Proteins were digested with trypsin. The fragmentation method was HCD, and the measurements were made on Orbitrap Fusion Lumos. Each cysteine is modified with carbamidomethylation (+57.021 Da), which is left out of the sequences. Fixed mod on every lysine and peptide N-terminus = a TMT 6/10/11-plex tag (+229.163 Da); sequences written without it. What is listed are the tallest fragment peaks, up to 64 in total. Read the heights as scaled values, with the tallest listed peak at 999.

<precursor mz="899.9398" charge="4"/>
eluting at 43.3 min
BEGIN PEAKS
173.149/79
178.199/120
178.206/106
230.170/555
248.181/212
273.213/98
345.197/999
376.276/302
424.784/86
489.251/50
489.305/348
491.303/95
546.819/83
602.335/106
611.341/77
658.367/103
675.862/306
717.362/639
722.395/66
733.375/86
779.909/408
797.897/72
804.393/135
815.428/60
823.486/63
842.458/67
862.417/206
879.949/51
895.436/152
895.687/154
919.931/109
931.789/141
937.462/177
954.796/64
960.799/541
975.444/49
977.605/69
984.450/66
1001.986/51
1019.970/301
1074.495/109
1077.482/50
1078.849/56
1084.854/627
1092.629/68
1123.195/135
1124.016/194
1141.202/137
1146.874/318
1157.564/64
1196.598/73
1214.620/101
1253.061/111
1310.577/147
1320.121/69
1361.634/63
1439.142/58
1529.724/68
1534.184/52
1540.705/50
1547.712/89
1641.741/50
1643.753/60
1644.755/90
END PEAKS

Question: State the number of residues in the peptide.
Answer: It has 24 residues.

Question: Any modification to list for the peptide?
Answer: Yes, deamidation on N1.

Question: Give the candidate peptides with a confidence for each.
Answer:
#1 N[Deamidated]GSLDSPGKQDAEDEEDEEDEKDK: 0.99

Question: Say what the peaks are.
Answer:
y1 +K 376.28
y2 +D 491.30
y3^2 +K 424.78
y4 +E 977.61
y4^2 489.31
y5 +D 1092.63
y5^2 546.82
y6^2 +E 611.34
y7^2 +E 675.86
y8^2 +D 733.38
y9^2 +E 797.90
y10^2 +E 862.42
y11^2 +D 919.93
y12^2 +E 984.45
y13^2 +A 1019.97
y14^2 +D 1077.48
y18^3 931.79
y19^3 +S 960.80
y23^3 1084.85
b1 +N[Deamidated] 345.20
b3 +GS 489.25
b4 +L 602.34
b5 +D 717.36
b6 +S 804.39
b9^2 +PGK 658.37
b10^2 +Q 722.40
b11^2 +D 779.91
b12^2 +A 815.43
b13^2 +E 879.95
b14^2 +D 937.46
b15^2 +E 1001.99
b17^2 +ED 1124.02
b19^2 +EE 1253.06
b20^2 +D 1310.58
b23^3 +EKD 1074.50
y12-18^2 975.44
prec-18^4 895.44
prec-17^4 895.69
intact tag 230.17

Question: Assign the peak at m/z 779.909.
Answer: What appears at m/z 779.909 is b11^2, namely the first 11 residues (NGSLDSPGKQD), charge 2+.

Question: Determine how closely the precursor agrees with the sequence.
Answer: The theoretical value, m/z 899.9400, yields a relative error of -0.2 ppm.